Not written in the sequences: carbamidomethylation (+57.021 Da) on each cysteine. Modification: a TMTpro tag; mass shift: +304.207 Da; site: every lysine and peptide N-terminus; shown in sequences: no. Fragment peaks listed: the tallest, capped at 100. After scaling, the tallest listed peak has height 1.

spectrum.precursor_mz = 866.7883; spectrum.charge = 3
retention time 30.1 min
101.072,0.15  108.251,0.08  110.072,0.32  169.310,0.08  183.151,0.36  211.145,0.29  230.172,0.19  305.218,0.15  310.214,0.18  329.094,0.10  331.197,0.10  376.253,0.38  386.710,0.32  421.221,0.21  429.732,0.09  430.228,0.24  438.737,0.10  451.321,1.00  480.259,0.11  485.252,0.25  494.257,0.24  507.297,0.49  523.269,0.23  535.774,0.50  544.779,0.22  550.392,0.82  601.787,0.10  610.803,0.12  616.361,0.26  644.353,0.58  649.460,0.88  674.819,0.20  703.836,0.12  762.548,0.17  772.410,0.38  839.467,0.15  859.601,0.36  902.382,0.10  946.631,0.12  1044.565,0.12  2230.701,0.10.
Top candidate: AMHQSQTMEGCSSPIVVK
Estimated confidence: 0.99
Modified residues: only the fixed ones
Precursor error: +6.5 ppm
Intensity explained: 84%
Cleavages seen: 14 of 17
Order not fixed by the main ion series: M8-E9, G10-S12
Annotation: 101.072 is imm. Q | 110.072 is imm. H | 183.151 is int. PI-CO | 211.145 is int. PI | 305.218 is intact tag | 310.214 is int. PIV | 376.253 is b1 | 386.710 is b4²⁺ | 421.221 is b5-H2O²⁺ | 430.228 is b5²⁺ | 451.321 is y1 | 485.252 is b6-H2O²⁺ | 494.257 is b6²⁺ | 507.297 is b2 | 535.774 is b7-H2O²⁺ | 544.779 is b7²⁺ | 550.392 is y2 | 601.787 is b8-NH3²⁺ | 616.361 is a3 | 644.353 is b3 | 649.460 is y3 | 674.819 is b9²⁺ | 762.548 is y4 | 772.410 is b4 | 859.601 is y5 | 946.631 is y6

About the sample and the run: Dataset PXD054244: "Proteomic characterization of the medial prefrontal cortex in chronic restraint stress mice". Taxonomy: Mus musculus. The sample: material: medial prefrontal cortex. Enzyme: trypsin. Instrument of acquisition: Orbitrap Fusion Lumos.